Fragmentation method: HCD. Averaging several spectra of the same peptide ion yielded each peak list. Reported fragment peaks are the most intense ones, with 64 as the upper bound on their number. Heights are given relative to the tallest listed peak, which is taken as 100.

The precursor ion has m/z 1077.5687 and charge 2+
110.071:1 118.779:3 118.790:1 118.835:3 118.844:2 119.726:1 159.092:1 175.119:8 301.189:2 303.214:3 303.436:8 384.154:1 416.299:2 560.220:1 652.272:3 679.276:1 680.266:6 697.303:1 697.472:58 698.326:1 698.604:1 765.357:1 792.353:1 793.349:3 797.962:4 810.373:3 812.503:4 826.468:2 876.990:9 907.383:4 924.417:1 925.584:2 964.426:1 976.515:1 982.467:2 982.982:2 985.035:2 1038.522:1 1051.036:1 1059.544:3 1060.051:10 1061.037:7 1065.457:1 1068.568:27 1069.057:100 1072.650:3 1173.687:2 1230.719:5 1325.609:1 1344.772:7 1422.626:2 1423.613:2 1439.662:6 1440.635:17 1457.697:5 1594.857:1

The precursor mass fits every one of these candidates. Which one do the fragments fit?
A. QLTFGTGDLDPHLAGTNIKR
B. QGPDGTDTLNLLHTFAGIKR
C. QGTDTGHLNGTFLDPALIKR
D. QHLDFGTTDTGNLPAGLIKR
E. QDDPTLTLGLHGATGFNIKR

Answer: C (QGTDTGHLNGTFLDPALIKR).

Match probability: 0.99
Assigned peaks: 1069.057 (p-NH3++), 697.472 (y6+), 1068.568 (p-H2O++), 1440.635 (b14-NH3+), 876.990 (y16++), 175.119 (y1+), 1344.772 (y12+), 680.266 (b7-NH3+), 1439.662 (b14-H2O+), 1230.719 (y11+), 797.962 (y14++), 907.383 (b9-NH3+), 812.503 (y7+), 1072.650 (y9+), 793.349 (b8-NH3+), 810.373 (b8+), 303.214 (y2+), 1173.687 (y10+), 925.584 (y8+), 416.299 (y3+), 985.035 (y18++), 826.468 (y15++), 964.426 (b10-NH3+), 1065.457 (b11-NH3+), 110.071 (imm(H)), 384.154 (b4-H2O+), 924.417 (b9+), 976.515 (y18-NH3++), 1325.609 (b13-NH3+), 792.353 (b8-H2O+), 679.276 (b7-H2O+)